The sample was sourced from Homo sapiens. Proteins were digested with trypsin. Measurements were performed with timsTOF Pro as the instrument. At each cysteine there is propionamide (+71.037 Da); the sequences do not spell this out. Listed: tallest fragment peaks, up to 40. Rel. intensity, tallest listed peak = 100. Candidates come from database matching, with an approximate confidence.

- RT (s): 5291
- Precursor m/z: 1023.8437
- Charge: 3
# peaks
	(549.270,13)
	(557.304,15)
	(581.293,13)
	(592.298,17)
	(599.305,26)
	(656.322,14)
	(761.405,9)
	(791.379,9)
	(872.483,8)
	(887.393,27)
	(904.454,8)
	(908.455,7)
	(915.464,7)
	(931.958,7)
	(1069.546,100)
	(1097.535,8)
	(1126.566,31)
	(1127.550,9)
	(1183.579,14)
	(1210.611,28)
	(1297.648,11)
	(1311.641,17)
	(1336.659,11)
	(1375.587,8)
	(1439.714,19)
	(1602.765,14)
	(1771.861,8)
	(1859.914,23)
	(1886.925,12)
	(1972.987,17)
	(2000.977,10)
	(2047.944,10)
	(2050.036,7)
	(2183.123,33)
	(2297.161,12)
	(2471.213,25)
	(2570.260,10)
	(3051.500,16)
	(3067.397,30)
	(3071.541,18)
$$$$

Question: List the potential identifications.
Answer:
1. ELEQVCNPIISGLYQGAGGPGPGGFGAQGPK | 99%

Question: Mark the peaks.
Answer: 557.304 (y6); 761.405 (y8); 915.464 (y10); 1069.546 (y12); 1126.566 (y13); 1183.579 (y14); 592.298 (y14++); 1311.641 (y16); 656.322 (y16++); 1439.714 (y17); 1602.765 (y18); 1859.914 (y21); 1972.987 (y22); 2183.123 (y24); 2297.161 (y25); 2471.213 (y26); 599.305 (b5); 887.393 (b7); 1097.535 (b9); 1210.611 (b10); 1297.648 (b11); 1886.925 (b17); 2000.977 (b19); 2570.260 (b26); 581.293 (b5-H2O); 1336.659 (b12-H2O)

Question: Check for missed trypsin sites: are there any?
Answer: Count: 0.

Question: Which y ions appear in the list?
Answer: y6, y8, y10, y12, y13, y14, y16, y17, y18, y21, y22, y24, y25 and y26.